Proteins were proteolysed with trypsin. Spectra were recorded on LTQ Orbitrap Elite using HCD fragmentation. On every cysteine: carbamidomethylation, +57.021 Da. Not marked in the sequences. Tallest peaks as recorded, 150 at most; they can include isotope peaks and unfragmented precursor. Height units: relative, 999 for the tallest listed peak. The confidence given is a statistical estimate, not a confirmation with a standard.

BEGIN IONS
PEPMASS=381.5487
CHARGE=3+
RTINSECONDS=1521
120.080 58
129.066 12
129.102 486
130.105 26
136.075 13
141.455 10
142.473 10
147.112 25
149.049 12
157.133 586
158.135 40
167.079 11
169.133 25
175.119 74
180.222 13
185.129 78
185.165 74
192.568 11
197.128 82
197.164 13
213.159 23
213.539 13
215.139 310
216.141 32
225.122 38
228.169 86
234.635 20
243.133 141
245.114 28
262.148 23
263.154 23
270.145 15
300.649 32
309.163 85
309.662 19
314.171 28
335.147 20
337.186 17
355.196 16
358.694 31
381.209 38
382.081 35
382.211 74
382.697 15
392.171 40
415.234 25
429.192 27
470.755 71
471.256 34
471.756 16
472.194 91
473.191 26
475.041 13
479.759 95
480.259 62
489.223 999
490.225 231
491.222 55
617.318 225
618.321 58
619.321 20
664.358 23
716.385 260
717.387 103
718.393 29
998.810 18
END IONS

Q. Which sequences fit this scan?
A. AIEIVKPGCR [secure]

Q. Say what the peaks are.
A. 175.119 y1, 335.147 y2, 392.171 y3, 489.223 y4, 245.114 y4++, 617.318 y5, 309.163 y5++, 716.385 y6, 358.694 y6++, 415.234 y7++, 479.759 y8++, 185.129 b2, 314.171 b3, 472.194 y4-NH3, 300.649 y5-NH3++, 470.755 y8-H2O++, 157.133 a2, 185.165 int IV-CO, 213.159 int IV, 215.139 int IE-CO, 225.122 int IE-H2O, 228.169 int VK, 243.133 int IE, 158.135 a2 iso1, 216.141 int IE-CO iso1, 309.662 y5++ iso1, 471.256 y8-H2O++ iso1, 471.756 y8-H2O++ iso2, 480.259 y8++ iso1, 490.225 y4 iso1, 618.321 y5 iso1, 619.321 y5 iso2, 717.387 y6 iso1, 718.393 y6 iso2

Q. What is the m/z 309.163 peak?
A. mz=309.163; ion=y5++; description=the last 5 residues (KPGCR), charge 2+